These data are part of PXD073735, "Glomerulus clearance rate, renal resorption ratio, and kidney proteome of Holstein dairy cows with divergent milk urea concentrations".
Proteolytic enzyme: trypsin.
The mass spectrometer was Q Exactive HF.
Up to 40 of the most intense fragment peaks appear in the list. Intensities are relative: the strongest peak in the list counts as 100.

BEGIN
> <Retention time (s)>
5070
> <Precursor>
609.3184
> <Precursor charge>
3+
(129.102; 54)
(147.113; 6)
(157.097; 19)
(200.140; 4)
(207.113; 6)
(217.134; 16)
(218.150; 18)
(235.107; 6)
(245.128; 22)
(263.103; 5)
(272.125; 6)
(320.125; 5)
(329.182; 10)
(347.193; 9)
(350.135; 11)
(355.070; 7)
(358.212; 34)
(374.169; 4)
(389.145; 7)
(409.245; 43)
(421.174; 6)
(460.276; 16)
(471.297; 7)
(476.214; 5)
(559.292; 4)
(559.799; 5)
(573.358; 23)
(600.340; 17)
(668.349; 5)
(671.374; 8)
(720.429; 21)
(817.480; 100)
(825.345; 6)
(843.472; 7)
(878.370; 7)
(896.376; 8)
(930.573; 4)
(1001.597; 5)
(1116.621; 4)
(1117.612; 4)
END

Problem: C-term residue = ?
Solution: K (lysine).

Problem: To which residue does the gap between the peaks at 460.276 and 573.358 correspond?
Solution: gap=113.082; residue=leucine or isoleucine (L/I); residue mass=113.084

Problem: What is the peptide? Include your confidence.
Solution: GVDGFSFDALPFLLEAK (confident, 99%)

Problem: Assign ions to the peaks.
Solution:
147.113 → y1
218.150 → y2
347.193 → y3
460.276 → y4
573.358 → y5
720.429 → y6
817.480 → y7
409.245 → y7²⁺
930.573 → y8
1001.597 → y9
1116.621 → y10
157.097 → b2
272.125 → b3
476.214 → b5
825.345 → b8
896.376 → b9
200.140 → y2-H2O
329.182 → y3-H2O
878.370 → b9-H2O
129.102 → a2
207.113 → internal-FS-CO
217.134 → internal-PF-CO
235.107 → internal-FS
245.128 → internal-PF
263.103 → internal-FD
320.125 → internal-DGF
350.135 → internal-SFD
358.212 → internal-LPF
421.174 → internal-SFDA
471.297 → internal-LPFL
600.340 → internal-PFLLE
671.374 → internal-PFLLEA

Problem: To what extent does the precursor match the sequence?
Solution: That is an error of +2.0 ppm, since the calculated m/z is 609.3172.

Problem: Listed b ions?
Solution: b2, b3, b5, b8 and b9.